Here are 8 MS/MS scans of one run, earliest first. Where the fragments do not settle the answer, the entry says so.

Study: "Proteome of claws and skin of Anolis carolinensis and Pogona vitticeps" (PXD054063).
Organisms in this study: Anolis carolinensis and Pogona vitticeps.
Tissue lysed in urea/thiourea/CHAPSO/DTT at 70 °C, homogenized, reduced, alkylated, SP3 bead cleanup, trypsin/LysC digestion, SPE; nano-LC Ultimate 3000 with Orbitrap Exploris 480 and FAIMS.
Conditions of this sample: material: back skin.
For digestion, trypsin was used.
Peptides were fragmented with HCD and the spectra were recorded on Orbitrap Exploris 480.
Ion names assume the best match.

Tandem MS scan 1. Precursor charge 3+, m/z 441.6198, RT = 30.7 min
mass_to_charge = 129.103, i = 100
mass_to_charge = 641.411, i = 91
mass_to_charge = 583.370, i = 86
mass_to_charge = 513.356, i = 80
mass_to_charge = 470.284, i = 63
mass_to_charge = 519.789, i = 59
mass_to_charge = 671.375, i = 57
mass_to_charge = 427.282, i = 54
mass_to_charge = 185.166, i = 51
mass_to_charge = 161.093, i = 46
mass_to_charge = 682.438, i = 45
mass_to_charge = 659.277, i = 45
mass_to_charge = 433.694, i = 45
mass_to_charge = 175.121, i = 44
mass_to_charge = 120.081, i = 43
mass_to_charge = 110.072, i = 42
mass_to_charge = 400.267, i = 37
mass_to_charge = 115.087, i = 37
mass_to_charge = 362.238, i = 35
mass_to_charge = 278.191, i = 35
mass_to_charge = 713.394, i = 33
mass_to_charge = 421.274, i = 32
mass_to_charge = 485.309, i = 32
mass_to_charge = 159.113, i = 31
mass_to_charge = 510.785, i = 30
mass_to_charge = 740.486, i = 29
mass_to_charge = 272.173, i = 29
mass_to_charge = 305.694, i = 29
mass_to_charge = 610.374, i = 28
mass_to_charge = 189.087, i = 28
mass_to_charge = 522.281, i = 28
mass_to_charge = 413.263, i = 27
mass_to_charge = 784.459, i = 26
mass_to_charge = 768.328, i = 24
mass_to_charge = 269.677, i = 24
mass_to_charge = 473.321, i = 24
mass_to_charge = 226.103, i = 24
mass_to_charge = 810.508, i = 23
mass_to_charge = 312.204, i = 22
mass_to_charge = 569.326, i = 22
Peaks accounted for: 175.121 -> y1+; 272.173 -> y2+; 362.238 -> y6-NH3++; 400.267 -> y3+; 427.282 -> y7++; 470.284 -> b4+; 513.356 -> y4+; 583.370 -> b5+; 641.411 -> y5+; 682.438 -> b6+; 740.486 -> y6+; 810.508 -> b7+
Top hit: RAK[Carbamyl]AIVQLKPR
How sure: 90%
PTMs: carbamylation on K3; Formula: C58H107N21O14; Error: +5.2 ppm; Precursor neutral mass: 1321.838 Da

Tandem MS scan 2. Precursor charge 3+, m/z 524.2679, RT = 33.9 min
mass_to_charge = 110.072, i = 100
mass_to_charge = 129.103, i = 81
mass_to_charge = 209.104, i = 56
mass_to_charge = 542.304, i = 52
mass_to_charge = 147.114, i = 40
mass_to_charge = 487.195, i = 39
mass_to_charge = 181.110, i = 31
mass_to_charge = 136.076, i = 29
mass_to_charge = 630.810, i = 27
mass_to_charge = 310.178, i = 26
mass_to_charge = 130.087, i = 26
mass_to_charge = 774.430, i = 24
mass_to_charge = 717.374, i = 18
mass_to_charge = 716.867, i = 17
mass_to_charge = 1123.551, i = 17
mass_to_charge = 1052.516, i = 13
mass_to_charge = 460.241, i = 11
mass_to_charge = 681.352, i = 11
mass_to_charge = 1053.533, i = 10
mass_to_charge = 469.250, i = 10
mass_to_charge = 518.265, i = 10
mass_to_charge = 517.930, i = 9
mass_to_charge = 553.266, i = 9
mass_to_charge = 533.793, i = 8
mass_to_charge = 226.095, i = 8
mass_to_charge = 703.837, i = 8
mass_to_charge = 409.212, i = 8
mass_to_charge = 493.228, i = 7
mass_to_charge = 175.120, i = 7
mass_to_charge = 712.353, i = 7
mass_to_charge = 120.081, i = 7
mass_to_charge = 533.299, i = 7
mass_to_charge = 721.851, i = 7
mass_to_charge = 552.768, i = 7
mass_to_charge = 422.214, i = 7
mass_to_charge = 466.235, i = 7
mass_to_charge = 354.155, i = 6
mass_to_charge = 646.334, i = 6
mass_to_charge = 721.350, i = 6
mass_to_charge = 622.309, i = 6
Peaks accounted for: 110.072 -> imm. H; 120.081 -> imm. F; 129.103 -> y1-H2O+; 130.087 -> y1-NH3+; 136.076 -> imm. Y; 147.114 -> y1+; 181.110 -> a2+; 209.104 -> b2+; 310.178 -> y2+; 354.155 -> b3-H2O+; 487.195 -> b4+; 493.228 -> b8++; 517.930 -> p-H2O+++; 518.265 -> p-H2O+++ iso1; 533.299 -> y8-H2O++; 533.793 -> y8-NH3++; 542.304 -> y8++; 630.810 -> b10++; 681.352 -> y10++; 703.837 -> b11-NH3++; 716.867 -> y11++; 717.374 -> y11++ iso1
Top hit: HAYDLRDNFKYK selected as M+1
How sure: 99%
PTMs: none; Formula: C72H104N20O20; Precursor neutral mass: 1569.782 Da (M+1 peak)

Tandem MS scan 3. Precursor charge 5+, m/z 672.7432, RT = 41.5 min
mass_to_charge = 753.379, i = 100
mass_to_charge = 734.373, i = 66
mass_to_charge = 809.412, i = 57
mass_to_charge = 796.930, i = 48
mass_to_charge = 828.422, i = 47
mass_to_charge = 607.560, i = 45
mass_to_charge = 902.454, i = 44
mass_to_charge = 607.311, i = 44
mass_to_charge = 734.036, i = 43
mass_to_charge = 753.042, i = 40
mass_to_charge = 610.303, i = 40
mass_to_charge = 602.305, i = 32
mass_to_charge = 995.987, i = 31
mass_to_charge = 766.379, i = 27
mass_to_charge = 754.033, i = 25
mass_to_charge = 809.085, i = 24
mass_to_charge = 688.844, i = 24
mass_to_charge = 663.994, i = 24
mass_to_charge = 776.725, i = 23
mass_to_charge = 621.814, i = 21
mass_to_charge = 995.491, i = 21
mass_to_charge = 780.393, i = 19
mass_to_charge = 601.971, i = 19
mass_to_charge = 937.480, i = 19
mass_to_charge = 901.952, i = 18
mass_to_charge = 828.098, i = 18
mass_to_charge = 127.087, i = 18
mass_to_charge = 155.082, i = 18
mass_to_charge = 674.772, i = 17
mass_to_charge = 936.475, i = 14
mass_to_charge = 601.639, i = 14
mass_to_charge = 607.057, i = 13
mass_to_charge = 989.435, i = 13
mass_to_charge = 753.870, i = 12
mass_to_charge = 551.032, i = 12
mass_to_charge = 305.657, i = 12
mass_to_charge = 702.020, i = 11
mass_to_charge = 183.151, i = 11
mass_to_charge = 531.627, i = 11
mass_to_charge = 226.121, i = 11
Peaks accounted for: 305.657 -> y6++; 601.639 -> y18+++; 601.971 -> y18+++ iso1; 602.305 -> y12-H2O++; 610.303 -> y6+; 766.379 -> b9+; 901.952 -> y18++; 936.475 -> b11+
Top hit: VGP[Oxidation]P[Oxidation]GPTGALGPAGPIGEP[Oxidation]GKEGPP[Oxidation]GLRGDP[Oxidation]GAHGR
How sure: 30%
Precursor neutral mass: 3358.680 Da

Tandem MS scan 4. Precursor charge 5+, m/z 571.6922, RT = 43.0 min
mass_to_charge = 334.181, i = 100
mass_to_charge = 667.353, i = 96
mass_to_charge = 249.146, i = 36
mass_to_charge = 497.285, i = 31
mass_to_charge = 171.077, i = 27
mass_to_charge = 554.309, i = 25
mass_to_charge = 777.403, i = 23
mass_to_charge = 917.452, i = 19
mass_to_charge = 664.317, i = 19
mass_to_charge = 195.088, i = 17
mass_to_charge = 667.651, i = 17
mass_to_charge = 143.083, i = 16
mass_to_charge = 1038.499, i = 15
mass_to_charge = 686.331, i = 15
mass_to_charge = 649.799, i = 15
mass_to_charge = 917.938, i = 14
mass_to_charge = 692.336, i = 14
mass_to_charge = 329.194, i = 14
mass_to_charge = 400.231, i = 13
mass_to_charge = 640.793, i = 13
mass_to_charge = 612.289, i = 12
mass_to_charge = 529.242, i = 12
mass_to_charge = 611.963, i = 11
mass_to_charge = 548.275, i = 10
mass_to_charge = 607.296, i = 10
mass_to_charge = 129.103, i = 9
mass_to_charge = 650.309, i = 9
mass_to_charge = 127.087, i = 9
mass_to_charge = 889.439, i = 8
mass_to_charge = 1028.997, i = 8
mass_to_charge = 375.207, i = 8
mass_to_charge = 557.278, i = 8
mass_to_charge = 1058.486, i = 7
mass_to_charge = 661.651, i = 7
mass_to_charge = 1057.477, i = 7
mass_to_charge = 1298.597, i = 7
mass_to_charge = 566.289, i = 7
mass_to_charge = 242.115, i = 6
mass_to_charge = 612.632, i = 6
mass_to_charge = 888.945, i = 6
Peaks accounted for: 143.083 -> internal P[Oxidation]G-CO; 171.077 -> internal P[Oxidation]G; 195.088 -> b2+; 242.115 -> internal GPS; 249.146 -> y5++; 329.194 -> y3+; 334.181 -> y7++; 400.231 -> y4+; 497.285 -> y5+; 554.309 -> y6+; 607.296 -> b6+; 611.963 -> b19+++; 664.317 -> b7+; 667.353 -> y7+; 692.336 -> b22+++; 777.403 -> b8+; 888.945 -> b18++; 917.452 -> b19++; 1028.997 -> b22-H2O++
Top hit: GHNGLQGLP[Oxidation]GIAGHHGEQGPSGIP[Oxidation]GPAGPR
How sure: 35%
Precursor neutral mass: 2853.425 Da

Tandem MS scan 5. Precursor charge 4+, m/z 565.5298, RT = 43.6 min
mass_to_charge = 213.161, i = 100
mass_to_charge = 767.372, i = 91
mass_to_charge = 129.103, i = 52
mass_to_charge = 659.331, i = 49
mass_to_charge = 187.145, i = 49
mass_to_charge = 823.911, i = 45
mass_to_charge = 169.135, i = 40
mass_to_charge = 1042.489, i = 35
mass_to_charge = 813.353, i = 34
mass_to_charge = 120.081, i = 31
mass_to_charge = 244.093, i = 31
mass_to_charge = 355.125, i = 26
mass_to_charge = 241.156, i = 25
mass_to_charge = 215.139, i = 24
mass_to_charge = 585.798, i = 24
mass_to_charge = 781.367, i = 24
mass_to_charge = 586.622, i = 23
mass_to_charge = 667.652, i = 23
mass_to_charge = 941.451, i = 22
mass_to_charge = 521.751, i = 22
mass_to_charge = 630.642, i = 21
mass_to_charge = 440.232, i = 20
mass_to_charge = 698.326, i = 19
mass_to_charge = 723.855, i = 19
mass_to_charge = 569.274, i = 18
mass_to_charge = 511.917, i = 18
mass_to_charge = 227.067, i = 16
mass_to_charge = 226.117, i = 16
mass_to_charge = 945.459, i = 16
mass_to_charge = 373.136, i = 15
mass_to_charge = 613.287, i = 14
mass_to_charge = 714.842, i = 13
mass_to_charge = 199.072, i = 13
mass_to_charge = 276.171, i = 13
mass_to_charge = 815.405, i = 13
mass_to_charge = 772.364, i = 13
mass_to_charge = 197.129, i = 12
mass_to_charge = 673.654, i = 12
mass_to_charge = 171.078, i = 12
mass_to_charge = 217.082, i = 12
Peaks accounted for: 120.081 -> imm. F; 199.072 -> internal SE-H2O; 213.161 -> a2+; 217.082 -> internal SE; 241.156 -> b2+; 244.093 -> internal DQ; 276.171 -> internal FK; 355.125 -> internal EDQ-H2O; 373.136 -> internal EDQ; 440.232 -> y3+; 511.917 -> y12+++; 521.751 -> y8++; 569.274 -> y4+; 585.798 -> y9++; 613.287 -> b5+; 630.642 -> y15+++; 659.331 -> y10++; 673.654 -> y16+++; 698.326 -> y5+; 714.842 -> y11-H2O++; 723.855 -> y11++; 767.372 -> y12++; 813.353 -> y6+; 815.405 -> y13-NH3++; 823.911 -> y13++; 941.451 -> y7+; 945.459 -> y15++; 1042.489 -> y8+
Top hit: [Delta:H(2)C(2)]-TLEDQLSEFKTKDEEHQR
How sure: 45%
Precursor neutral mass: 2258.090 Da

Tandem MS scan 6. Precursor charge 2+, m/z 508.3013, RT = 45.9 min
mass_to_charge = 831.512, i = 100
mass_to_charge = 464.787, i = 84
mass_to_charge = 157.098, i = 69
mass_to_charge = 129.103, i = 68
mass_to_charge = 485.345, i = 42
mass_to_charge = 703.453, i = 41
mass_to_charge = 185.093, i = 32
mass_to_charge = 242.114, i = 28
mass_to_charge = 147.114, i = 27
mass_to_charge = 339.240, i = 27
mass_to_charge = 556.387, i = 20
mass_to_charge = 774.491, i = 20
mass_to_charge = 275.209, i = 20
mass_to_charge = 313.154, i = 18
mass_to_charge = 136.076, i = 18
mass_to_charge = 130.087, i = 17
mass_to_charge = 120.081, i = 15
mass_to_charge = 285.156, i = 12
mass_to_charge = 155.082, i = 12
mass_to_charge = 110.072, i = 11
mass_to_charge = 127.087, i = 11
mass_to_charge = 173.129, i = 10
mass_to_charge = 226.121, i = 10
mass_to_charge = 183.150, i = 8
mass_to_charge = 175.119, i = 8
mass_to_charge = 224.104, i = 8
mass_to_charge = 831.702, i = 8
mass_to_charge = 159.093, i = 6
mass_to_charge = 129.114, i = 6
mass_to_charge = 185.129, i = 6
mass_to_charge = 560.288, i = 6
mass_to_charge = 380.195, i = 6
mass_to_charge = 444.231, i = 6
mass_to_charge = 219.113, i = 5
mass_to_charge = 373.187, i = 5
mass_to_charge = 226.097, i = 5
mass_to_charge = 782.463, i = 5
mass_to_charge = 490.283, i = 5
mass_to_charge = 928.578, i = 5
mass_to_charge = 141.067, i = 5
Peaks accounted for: 120.081 -> imm. F; 127.087 -> internal PG-CO; 129.103 -> y1-H2O+; 130.087 -> y1-NH3+; 147.114 -> y1+; 155.082 -> internal PG; 157.098 -> a2+; 185.093 -> b2+; 219.113 -> internal AF; 224.104 -> b3-H2O+; 226.121 -> internal PGA; 242.114 -> b3+; 275.209 -> y2+; 285.156 -> a4+; 313.154 -> b4+; 339.240 -> internal PLK; 373.187 -> internal PGAF; 464.787 -> y9++; 485.345 -> y4+; 556.387 -> y5+; 703.453 -> y6+; 774.491 -> y7+; 831.512 -> y8+
Top hit: SPGAFAPLKK
How sure: 99%
PTMs: none; Formula: C48H78N12O12; Error: +1.8 ppm; Precursor neutral mass: 1014.588 Da

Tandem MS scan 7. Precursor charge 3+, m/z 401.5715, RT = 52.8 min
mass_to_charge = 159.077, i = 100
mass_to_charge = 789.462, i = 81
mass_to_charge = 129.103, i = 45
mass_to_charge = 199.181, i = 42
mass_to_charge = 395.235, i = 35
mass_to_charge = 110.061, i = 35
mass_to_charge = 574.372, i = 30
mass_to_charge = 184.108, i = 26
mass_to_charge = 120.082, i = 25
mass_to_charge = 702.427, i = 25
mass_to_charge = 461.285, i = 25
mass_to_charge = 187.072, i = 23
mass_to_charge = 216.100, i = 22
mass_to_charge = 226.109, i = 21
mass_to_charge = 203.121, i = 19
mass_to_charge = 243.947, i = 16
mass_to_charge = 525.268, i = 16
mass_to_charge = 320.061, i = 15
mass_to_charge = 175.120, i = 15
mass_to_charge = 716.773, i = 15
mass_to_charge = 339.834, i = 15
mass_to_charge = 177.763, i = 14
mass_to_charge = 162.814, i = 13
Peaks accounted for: 129.103 -> y1-H2O+; 159.077 -> a2+; 187.072 -> b2+; 216.100 -> internal SQ; 395.235 -> y7++; 461.285 -> y4+; 574.372 -> y5+; 702.427 -> y6+; 789.462 -> y7+
Top hit: DALISQLTRGK selected as M+1
How sure: 90%
Alternative assignments: EALVSQLTRGK selected as M+1 (prob. 5%)
Different peptides fit this precursor.
PTMs: none; Formula: C51H92N16O17; Precursor neutral mass: 1201.693 Da (M+1 peak)

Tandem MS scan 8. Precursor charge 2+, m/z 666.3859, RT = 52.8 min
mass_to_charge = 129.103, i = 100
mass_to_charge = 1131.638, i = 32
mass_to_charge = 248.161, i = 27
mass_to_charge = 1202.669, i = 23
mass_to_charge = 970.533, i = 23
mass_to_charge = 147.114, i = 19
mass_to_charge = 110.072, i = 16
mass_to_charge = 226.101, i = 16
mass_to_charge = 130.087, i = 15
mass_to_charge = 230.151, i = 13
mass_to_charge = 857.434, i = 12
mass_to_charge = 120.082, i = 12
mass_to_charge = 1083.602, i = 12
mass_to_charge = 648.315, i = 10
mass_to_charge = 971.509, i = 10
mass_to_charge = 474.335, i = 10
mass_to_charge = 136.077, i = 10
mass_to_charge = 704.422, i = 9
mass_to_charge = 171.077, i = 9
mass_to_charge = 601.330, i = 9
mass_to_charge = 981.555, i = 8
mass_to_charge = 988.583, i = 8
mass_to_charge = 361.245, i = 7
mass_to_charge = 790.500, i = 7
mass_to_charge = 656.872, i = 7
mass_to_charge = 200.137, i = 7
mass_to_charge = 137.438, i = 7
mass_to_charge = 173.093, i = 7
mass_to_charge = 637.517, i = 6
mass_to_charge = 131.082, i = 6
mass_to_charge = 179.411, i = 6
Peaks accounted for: 129.103 -> y1-H2O+; 130.087 -> y1-NH3+; 147.114 -> y1+; 200.137 -> b2+; 230.151 -> y2-H2O+; 248.161 -> y2+; 361.245 -> y3+; 474.335 -> y4+; 656.872 -> p-H2O++; 704.422 -> y6+; 857.434 -> b9+; 970.533 -> b10+; 1083.602 -> b11+; 1131.638 -> y11+; 1202.669 -> y12+
Top hit: KASGPSVTELLTK selected as M+1
How sure: 99%
PTMs: none; Formula: C58H103N15O20; Precursor neutral mass: 1330.757 Da (M+1 peak)